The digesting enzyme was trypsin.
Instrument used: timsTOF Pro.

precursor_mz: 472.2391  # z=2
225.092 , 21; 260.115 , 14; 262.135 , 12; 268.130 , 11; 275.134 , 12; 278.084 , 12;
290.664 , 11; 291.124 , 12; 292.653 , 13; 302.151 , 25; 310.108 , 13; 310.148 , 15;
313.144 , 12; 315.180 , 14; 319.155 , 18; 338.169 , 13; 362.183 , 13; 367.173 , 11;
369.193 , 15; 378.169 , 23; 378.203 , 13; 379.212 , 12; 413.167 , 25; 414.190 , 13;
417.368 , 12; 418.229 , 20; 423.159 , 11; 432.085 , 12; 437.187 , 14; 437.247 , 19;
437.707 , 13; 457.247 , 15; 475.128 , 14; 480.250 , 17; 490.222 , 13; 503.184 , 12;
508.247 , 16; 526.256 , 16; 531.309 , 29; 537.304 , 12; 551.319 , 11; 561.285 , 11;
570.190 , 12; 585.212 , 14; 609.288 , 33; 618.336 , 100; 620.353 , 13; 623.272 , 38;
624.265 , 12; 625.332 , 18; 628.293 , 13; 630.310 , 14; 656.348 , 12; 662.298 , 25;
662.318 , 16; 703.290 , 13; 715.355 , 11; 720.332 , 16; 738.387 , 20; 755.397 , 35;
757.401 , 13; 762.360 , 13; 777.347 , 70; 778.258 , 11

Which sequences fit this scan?
#1 STHSLVGDK [very strong]

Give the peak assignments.
618.336 = y6+, 755.397 = y7+, 531.309 = y5+, 413.167 = b4+, 418.229 = y4+, 738.387 = y7-NH3+, 437.247 = int. HSLV, 319.155 = y3+, 625.332 = b6+, 526.256 = b5+, 508.247 = b5-H2O+, 369.193 = y7-H2O++, 378.203 = y7++, 262.135 = y2+

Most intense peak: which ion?
m/z 618.336 is due to y6+, that is, the last 6 residues (SLVGDK), charge 1+.

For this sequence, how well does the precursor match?
Against the calculated m/z of 472.2458, the error is -14.2 ppm.

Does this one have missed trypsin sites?
Zero missed sites.